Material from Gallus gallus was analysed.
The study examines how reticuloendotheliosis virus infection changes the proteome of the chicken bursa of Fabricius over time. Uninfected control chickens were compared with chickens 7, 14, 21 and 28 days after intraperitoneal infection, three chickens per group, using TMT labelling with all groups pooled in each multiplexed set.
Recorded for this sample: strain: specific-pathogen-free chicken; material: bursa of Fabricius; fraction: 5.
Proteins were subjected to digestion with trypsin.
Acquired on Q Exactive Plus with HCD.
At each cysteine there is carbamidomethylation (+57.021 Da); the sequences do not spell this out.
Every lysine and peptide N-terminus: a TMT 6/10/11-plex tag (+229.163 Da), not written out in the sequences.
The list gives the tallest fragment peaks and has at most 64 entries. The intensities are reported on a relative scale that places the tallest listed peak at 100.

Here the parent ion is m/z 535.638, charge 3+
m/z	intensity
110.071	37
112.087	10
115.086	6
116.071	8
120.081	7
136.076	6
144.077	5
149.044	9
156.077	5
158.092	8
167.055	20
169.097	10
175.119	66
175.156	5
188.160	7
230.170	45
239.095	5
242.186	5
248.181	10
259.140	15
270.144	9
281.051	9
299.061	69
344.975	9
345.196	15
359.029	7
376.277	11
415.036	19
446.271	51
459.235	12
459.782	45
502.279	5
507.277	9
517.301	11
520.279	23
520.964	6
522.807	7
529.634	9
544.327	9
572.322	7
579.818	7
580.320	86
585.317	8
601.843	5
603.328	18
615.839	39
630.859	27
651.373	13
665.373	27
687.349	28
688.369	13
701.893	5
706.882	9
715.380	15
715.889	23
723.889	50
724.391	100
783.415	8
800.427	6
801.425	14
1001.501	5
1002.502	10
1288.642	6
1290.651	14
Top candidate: DNLDKDAVTR - 99%
Chemical formula: C62[13C]8H119N17[15N]2O23
Theoretical neutral mass: 1603.8935 Da
From protein: BTB domain and CNC homolog 2 (BACH2, A0A3Q2UDQ5)
Residues: 238-247
Order not fixed by the main ion series: none
Annotation: {"Imm-R-17": 112.087, "y1-17": 158.092, "y1": 175.119, "intact tag": 230.170, "y2-17": 259.140, "b1": 345.196, "y4": 446.271, "b2": 459.235, "y6^2+": 459.782, "b5^2+": 522.807, "precursor-18^3+": 529.634, "a3": 544.327, "b3": 572.322, "b6^2+": 580.320, "b7^2+": 615.839, "y9^2+": 630.859, "b8^2+": 665.373, "b4": 687.349}